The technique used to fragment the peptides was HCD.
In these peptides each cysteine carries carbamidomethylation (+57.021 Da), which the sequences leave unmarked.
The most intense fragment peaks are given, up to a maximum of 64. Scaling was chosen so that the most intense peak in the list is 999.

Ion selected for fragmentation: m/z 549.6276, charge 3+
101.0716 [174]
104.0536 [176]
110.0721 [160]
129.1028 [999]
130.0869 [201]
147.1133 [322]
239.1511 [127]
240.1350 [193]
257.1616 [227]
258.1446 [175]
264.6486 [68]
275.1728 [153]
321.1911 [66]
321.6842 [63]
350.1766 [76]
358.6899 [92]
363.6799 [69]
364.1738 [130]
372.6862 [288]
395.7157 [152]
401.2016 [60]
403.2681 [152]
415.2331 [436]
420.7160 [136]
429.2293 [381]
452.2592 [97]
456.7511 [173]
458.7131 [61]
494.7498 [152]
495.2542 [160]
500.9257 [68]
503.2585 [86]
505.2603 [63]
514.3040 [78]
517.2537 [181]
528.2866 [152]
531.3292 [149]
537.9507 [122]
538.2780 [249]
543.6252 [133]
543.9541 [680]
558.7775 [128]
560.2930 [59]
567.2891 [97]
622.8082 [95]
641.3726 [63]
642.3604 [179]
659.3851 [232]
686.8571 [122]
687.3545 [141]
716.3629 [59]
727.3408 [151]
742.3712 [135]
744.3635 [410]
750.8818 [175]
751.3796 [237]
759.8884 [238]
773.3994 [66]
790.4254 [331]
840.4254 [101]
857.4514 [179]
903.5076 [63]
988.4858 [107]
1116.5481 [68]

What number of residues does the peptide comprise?
Residue count: 13.

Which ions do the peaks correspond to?
147.1133 (y1+ +K), 275.1728 (y2+ +Q), 403.2681 (y3+ +K), 531.3292 (y4+ +Q), 659.3851 (y5+ +Q), 790.4254 (y6+ +M), 395.7157 (y6++), 903.5076 (y7+ +I), 452.2592 (y7++), 560.2930 (y9++ +SE), 759.8884 (y12++ +QRD), 257.1616 (b2+ +KQ), 528.2866 (b4+ +RD), 264.6486 (b4++), 744.3635 (b6+ +SE), 372.6862 (b6++), 857.4514 (b7+ +I), 429.2293 (b7++), 988.4858 (b8+ +M), 494.7498 (b8++), 1116.5481 (b9+ +Q), 558.7775 (b9++), 622.8082 (b10++ +Q), 686.8571 (b11++ +K), 750.8818 (b12++ +Q), 129.1028 (y1-H2O+), 130.0869 (y1-NH3+), 258.1446 (y2-NH3+), 514.3040 (y4-NH3+), 642.3604 (y5-NH3+), 321.6842 (y5-NH3++), 773.3994 (y6-NH3+), 687.3545 (y11-NH3++), 751.3796 (y12-NH3++), 239.1511 (b2-H2O+), 240.1350 (b2-NH3+), 727.3408 (b6-NH3+), 363.6799 (b6-H2O++), 364.1738 (b6-NH3++), 840.4254 (b7-NH3+), 420.7160 (b7-NH3++), 742.3712 (b12-NH3++), 543.6252 (prec-H2O+++), 543.9541 (prec-NH3+++), 101.0716 (Imm-Q), 104.0536 (Imm-M), 495.2542 (b8++ iso1)

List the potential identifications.
KQRDSEIMQQKQK (confidence 99%)

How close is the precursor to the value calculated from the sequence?
From the calculated m/z, 549.6263, an error of +2.4 ppm follows.

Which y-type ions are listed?
y1, y2, y3, y4, y5, y6, y7, y9 and y12.